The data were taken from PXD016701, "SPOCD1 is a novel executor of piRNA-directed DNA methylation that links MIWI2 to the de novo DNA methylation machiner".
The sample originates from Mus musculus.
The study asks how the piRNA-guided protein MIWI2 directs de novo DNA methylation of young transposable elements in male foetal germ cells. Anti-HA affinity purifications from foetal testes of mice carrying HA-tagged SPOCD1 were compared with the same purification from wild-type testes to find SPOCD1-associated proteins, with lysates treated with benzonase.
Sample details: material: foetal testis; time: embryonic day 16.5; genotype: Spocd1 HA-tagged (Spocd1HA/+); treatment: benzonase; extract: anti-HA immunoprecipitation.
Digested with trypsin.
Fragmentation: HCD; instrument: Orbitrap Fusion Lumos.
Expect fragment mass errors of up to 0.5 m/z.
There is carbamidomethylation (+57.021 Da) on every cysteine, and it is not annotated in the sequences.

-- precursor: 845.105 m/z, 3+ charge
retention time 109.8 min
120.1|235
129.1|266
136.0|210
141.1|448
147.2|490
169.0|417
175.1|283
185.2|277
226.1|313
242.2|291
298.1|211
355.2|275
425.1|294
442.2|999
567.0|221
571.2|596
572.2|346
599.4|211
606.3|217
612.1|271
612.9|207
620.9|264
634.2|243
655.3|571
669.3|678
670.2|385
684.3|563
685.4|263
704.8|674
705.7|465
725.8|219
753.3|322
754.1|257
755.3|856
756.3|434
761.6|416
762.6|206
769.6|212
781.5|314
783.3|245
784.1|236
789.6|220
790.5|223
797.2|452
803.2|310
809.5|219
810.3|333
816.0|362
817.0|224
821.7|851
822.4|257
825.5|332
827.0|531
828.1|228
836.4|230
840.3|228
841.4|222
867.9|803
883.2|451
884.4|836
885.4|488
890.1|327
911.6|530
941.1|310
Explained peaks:
- y_4, 442.2
- y_7, 755.3
- y_8, 884.4
- b_14^2+, 669.3
- b_15^2+, 704.8
- y_5, 571.2
- y_12^2+, 655.3
- y_6, 684.3
- y_8 M+1, 885.4
- y_16^2+, 883.2
- a_2, 141.1
- y_7 M+1, 756.3
- b_2, 169.0
- b_16^2+, 761.6
- b_17^2+, 825.5
- b_18^2+, 890.1
- y_1, 175.1
- y_6 M+1, 685.4
Proposed sequence: APQGGGGEDRELGLALQEALEPAVR 99%
Modifications: none | Chemical formula: C107H177N33O38 | Monoisotopic mass: 2532.2932 Da | Share of listed intensity explained: 40% | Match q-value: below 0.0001 | From protein: Exosome complex component MTR3 (Exosc6, Q8BTW3) | Protein positions: 112-136 | Precursor neutral mass: 2532.293 Da